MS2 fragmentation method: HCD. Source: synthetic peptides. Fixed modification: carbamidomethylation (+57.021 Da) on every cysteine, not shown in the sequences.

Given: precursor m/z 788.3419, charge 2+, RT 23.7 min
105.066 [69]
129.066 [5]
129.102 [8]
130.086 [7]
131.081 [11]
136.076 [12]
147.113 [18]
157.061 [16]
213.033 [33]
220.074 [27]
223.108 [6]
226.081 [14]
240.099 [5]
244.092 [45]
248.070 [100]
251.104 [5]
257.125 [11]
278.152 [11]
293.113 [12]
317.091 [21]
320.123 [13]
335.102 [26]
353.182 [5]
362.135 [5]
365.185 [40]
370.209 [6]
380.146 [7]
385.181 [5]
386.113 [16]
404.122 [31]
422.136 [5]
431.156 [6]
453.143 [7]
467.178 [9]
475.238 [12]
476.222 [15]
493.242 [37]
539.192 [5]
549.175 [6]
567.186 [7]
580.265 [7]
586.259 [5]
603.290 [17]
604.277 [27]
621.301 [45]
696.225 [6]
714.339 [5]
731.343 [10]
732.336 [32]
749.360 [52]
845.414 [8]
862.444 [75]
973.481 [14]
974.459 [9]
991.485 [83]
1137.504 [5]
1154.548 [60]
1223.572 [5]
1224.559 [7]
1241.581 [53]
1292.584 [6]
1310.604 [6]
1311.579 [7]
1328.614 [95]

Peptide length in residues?
A total of 13 residues.

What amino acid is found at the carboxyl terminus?
Residue: lysine (K).

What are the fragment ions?
* 147.113 = y1 +K
* 278.152 = y2 +M
* 365.185 = y3 +S
* 493.242 = y4 +Q
* 621.301 = y5 +Q
* 749.360 = y6 +Q
* 862.444 = y7 +L
* 991.485 = y8 +E
* 1154.548 = y9 +Y
* 1241.581 = y10 +S
* 1328.614 = y11 +S
* 248.070 = b2 +SC
* 335.102 = b3 +S
* 422.136 = b4 +S
* 129.102 = y1-H2O
* 130.086 = y1-NH3
* 603.290 = y5-H2O
* 604.277 = y5-NH3
* 731.343 = y6-H2O
* 732.336 = y6-NH3
* 845.414 = y7-NH3
* 973.481 = y8-H2O
* 974.459 = y8-NH3
* 1223.572 = y10-H2O
* 1224.559 = y10-NH3
* 1310.604 = y11-H2O
* 1311.579 = y11-NH3
* 317.091 = b3-H2O
* 404.122 = b4-H2O
* 567.186 = b5-H2O
* 696.225 = b6-H2O
* 220.074 = a2
* 223.108 = SY-CO internal
* 251.104 = SY internal
* 257.125 = QQ internal
* 293.113 = YE internal
* 362.135 = SYE-H2O internal
* 370.209 = LQQ internal
* 380.146 = SYE internal
* 385.181 = QQQ internal
* 467.178 = SSYE internal
* 136.076 = imm Y

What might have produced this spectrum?
SCSSYELQQQSMK (high, 99%)

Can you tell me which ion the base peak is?
Assignment for m/z 248.070: b2, i.e. the first 2 residues (SC), charge 1+.

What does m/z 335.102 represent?
What appears at m/z 335.102 is b3, namely the first 3 residues (SCS), charge 1+.